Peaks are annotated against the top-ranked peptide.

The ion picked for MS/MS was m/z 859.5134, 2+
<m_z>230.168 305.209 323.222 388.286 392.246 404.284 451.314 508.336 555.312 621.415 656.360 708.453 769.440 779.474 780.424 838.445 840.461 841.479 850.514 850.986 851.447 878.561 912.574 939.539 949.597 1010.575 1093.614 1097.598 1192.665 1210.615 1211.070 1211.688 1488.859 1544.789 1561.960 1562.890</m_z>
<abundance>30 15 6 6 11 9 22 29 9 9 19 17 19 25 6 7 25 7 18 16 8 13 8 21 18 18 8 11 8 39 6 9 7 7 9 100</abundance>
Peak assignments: y1+ at 451.314 | y2+ at 508.336 | y3+ at 621.415 | y4+ at 708.453 | y5+ at 779.474 | y6+ at 878.561 | y7+ at 949.597 | b1+ at 392.246 | b2+ at 555.312 | b3+ at 656.360 | b4+ at 769.440 | b5+ at 840.461 | b6+ at 939.539 | b7+ at 1010.575 | b8+ at 1097.598 | b9-H2O+ at 1192.665 | precursor-H2O++ at 850.514 | precursor-NH3++ at 850.986
Suggested sequence: (+304.21)-SYTIAVASLGK(+304.21) (near certain, 99%)
Molecular formula: C66[13C]14H134N14[15N]4O22
Calculated monoisotopic mass: 1717.0271 Da
Precursor mass error: -8.7 ppm
Backbone bonds with an ion: 10 of 10
Source protein: Alpha-galactosidase A (GLA, P06280)

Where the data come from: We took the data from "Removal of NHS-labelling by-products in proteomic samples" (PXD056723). The study's record names Homo sapiens and Bos taurus. Experimental condition: strain: Expi293; material: cell line tryptic peptides; treatment: Tris quench. The digestion used trypsin. Spectra from Orbitrap Ascend, fragmentation method HCD.